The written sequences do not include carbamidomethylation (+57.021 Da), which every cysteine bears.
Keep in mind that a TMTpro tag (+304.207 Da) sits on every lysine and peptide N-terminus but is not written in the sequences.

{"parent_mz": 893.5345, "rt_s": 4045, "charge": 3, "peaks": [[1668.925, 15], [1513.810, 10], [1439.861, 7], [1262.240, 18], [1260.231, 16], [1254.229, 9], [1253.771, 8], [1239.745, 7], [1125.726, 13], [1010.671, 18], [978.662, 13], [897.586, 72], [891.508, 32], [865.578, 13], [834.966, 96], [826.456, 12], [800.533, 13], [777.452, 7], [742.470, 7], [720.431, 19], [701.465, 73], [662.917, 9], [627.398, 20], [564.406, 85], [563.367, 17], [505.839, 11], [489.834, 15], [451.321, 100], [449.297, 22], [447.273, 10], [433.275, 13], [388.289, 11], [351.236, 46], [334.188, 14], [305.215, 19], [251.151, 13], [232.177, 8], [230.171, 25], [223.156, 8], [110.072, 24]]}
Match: QKLFQADNDLPVHLK
Certainty: 0.99
Modifications: only the fixed ones; Formula: C104[13C]21H203N25[15N]6O32; Calculated mass: 2677.5737 Da; Explained intensity: 88%; Bonds covered: 14 of 14; Protein: Cytochrome c oxidase subunit 7A1, mitochondrial (Cox7a1, P56392); Organism: Mus musculus; Precursor neutral mass: 2677.582 Da
Interpreted peaks: 451.32 (y_1) | 834.97 (b_9²⁺) | 564.41 (y_2) | 701.47 (y_3) | 897.59 (y_5) | 351.24 (y_3²⁺) | 891.51 (b_10²⁺) | 110.07 (H immonium) | 449.30 (y_5²⁺) | 627.40 (b_5²⁺) | 720.43 (b_7²⁺) | 305.22 (cleaved tag) | 1010.67 (y_6) | 563.37 (b_4²⁺) | 489.83 (b_3²⁺) | 1668.93 (b_9) | 334.19 (internal-PVH) | 800.53 (y_4) | 978.66 (b_3) | 865.58 (b_2) | 433.28 (b_1) | 251.15 (internal-HL) | 1125.73 (b_4) | 826.46 (b_9-NH3²⁺) | 505.84 (y_6²⁺) | 447.27 (internal-LPVH) | 662.92 (b_6²⁺) | 223.16 (internal-HL-CO) | 1439.86 (b_7) | 777.45 (b_8²⁺) | 1239.75 (y_8)

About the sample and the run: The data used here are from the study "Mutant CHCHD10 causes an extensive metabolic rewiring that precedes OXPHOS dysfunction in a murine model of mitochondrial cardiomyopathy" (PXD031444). Source organism: Mus musculus. Sample details: material: heart. Cleaved with trypsin. The fragmentation method was HCD, and the measurements were made on Orbitrap Fusion Lumos.